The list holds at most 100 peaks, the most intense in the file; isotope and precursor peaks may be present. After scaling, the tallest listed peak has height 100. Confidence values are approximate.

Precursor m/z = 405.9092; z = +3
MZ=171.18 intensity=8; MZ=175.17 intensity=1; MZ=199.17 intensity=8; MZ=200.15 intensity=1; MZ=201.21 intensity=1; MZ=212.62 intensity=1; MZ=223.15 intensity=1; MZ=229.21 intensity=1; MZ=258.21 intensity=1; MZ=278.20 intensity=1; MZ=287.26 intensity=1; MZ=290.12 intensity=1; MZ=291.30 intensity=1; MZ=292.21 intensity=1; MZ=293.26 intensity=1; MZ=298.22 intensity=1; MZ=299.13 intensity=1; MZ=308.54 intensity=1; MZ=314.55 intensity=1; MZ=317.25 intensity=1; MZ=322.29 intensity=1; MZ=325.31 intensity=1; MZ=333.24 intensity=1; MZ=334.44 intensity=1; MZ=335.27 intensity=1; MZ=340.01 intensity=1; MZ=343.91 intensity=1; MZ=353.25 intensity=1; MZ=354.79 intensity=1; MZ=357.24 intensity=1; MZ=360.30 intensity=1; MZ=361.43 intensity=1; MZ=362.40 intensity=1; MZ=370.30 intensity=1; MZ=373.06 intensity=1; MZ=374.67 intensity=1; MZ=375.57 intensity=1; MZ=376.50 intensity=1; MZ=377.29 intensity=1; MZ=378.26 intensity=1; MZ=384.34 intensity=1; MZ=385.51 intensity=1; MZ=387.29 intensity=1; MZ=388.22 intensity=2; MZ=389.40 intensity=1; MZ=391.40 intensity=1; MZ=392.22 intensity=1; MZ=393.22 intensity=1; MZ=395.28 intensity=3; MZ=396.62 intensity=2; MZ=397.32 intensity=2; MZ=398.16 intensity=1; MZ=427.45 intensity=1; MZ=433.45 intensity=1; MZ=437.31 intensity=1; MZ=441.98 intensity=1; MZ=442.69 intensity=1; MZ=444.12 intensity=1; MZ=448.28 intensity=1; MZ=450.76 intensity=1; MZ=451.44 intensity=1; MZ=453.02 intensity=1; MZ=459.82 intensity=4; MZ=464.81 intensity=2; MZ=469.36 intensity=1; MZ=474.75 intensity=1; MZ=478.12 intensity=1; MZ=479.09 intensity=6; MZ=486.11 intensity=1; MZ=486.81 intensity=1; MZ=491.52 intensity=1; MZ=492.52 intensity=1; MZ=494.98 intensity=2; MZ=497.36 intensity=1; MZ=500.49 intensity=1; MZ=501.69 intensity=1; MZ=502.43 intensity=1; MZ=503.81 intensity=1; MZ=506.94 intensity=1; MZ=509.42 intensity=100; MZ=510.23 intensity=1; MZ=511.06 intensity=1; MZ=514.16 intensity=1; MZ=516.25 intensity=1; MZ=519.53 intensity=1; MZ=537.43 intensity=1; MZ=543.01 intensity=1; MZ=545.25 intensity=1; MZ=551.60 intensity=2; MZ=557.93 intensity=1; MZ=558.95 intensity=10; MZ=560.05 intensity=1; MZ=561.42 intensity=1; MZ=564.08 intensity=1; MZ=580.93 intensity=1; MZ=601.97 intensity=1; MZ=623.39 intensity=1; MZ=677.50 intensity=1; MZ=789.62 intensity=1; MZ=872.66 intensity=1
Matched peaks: 171.18 is a2, 199.17 is b2, 388.22 is y3-18, 389.40 is y3-18 isotope, 395.28 is y7^2, 396.62 is b8-18^2, 459.82 is y8^2, 509.42 is y9^2, 558.95 is y10^2
Proposed peptide: VVVEGVNIMKK
Estimated confidence: probable, 90%
Chemical formula: C54H98N14O15S
Error: +0.1 ppm
Bond coverage: 4 of 10
Residues the ladder does not order: G5-K11

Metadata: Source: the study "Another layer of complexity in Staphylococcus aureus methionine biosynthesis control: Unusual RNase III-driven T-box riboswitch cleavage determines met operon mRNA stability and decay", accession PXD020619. Sample source (organism): Staphylococcus aureus subsp. aureus str. Newman. Sample conditions: strain: Newman; material: cells; medium: chemically defined medium without methionine; treatment: methionine addition after methionine deprivation; dose: 10 mM methionine; time: 240 min after methionine addition; method: Orbitrap Elite, label-free. The digestion used trypsin. Fragmentation method: CID. Fragment tolerance: 0.5 m/z.